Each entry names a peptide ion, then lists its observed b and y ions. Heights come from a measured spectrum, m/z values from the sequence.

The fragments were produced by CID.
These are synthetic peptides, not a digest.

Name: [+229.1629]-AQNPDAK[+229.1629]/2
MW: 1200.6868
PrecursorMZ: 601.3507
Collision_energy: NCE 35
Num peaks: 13
301.207 14 b_1
376.276 13 y_1
429.266 17 b_2
447.313 100 y_2
451.251 1 y_6(2+)
543.309 35 b_3
562.340 5 y_3
640.362 3 b_4
659.393 36 y_4
755.389 91 b_5
773.435 17 y_5
826.426 6 b_6
901.494 8 y_6

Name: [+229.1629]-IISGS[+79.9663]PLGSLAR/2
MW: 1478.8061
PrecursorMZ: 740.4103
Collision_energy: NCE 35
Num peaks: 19
343.254 10 b_1
359.240 4 y_3
440.718 1 y_8(2+)
446.272 3 y_4
456.338 8 b_2
503.294 10 y_5
512.745 2 y_10(2+)
543.370 3 b_3
600.392 11 b_4
713.430 100 y_7
767.390 2 b_5
880.429 1 y_8
937.450 2 y_9
977.527 5 b_7
1024.482 4 y_10
1034.548 2 b_8
1121.581 2 b_9
1137.566 6 y_11
1305.702 3 b_11

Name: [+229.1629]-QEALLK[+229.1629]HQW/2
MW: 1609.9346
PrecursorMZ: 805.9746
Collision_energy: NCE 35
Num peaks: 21
333.156 2 y_2
358.229 7 b_1
470.215 9 y_3
470.782 3 y_5(2+)
487.271 17 b_2
527.324 2 y_6(2+)
558.308 15 b_3
562.843 2 y_7(2+)
571.371 22 b_6(2+)
627.364 5 y_8(2+)
639.900 48 b_7(2+)
671.393 18 b_4
703.930 100 b_8(2+)
784.477 38 b_5
827.473 20 y_4
940.557 12 y_5
1053.641 9 y_6
1124.678 16 y_7
1141.734 21 b_6
1253.720 9 y_8
1278.793 4 b_7

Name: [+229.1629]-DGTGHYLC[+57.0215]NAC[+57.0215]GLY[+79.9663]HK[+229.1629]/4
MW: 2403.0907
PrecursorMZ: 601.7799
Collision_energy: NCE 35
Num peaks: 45
257.171 9 y_2(2+)
345.197 8 b_1
349.177 85 b_5(2+)
362.838 2 y_6(3+)
376.276 35 y_1
378.686 21 y_3(2+)
386.517 3 y_7(3+)
402.219 2 b_2
430.709 51 b_6(2+)
435.228 8 y_4(2+)
463.739 14 y_5(2+)
477.875 4 y_9(3+)
487.251 35 b_7(2+)
503.266 7 b_3
513.335 33 y_2
515.570 6 y_10(3+)
543.754 17 y_6(2+)
560.288 47 b_4
567.266 19 b_8(2+)
569.924 10 y_11(3+)
579.272 27 y_7(2+)
615.611 6 y_12(3+)
624.287 15 b_9(2+)
634.618 1 y_13(3+)
636.294 22 y_8(2+)
659.806 17 b_10(2+)
668.300 9 y_14(3+)
676.948 11 b_15(3+)
687.308 8 y_15(3+)
697.347 41 b_5
716.309 44 y_9(2+)
739.821 8 b_11(2+)
756.364 21 y_3
768.332 33 b_12(2+)
772.851 100 y_10(2+)
824.874 20 b_13(2+)
854.383 56 y_11(2+)
860.410 5 b_6
869.448 2 y_4
926.470 9 y_5
946.389 11 b_14(2+)
973.494 5 b_7
1014.918 1 b_15(2+)
1086.500 1 y_6
1157.538 1 y_7

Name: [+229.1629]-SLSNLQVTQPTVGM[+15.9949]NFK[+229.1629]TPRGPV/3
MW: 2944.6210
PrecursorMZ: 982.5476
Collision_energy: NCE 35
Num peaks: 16
430.286 12 b_2
525.314 38 y_5
626.362 12 y_6
631.361 50 b_4
744.445 50 b_5
872.504 75 b_6
873.482 100 y_14(2+)
937.511 12 y_15(2+)
971.572 38 b_7
1037.569 25 y_17(2+)
1072.620 25 b_8
1160.640 12 b_17(2+)
1200.679 62 b_9
1211.164 25 b_18(2+)
1259.691 12 b_19(2+)
1448.788 12 y_11

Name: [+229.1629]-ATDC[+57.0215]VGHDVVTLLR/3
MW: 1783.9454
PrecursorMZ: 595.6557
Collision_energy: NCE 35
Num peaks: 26
175.119 2 y_1
288.203 2 y_2
301.207 1 b_1
401.287 5 y_3
402.255 3 b_2
476.782 29 y_8(2+)
485.734 35 b_7(2+)
502.335 21 y_4
505.293 21 y_9(2+)
517.282 38 b_3
543.248 100 b_8(2+)
554.827 6 y_10(2+)
601.403 29 y_5
634.843 36 y_11(2+)
642.316 17 b_10(2+)
677.313 25 b_4
692.840 6 b_11(2+)
700.472 43 y_6
742.880 2 y_13(2+)
749.382 6 b_12(2+)
776.381 26 b_5
805.924 4 b_13(2+)
815.499 71 y_7
833.402 47 b_6
952.557 8 y_8
1009.579 15 y_9

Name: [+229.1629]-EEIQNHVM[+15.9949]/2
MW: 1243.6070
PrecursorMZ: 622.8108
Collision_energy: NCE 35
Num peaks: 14
265.122 6 y_2
359.213 1 b_1
402.181 4 y_3
488.255 5 b_2
490.754 100 b_6(2+)
516.224 3 y_4
540.288 52 b_7(2+)
601.339 4 b_3
729.398 11 b_4
757.366 2 y_6
843.441 21 b_5
886.409 1 y_7
980.500 13 b_6
1079.568 1 b_7

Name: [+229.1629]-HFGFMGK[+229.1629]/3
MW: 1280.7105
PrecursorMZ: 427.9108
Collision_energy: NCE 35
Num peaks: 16
257.652 2 b_2(2+)
282.672 13 y_3(2+)
286.163 13 b_3(2+)
356.207 4 y_4(2+)
359.697 100 b_4(2+)
367.229 10 b_1
376.276 9 y_1
433.297 68 y_2
453.728 9 b_6(2+)
458.252 4 y_6(2+)
514.298 2 b_2
564.338 27 y_3
571.319 16 b_3
711.406 2 y_4
718.387 25 b_4
768.428 1 y_5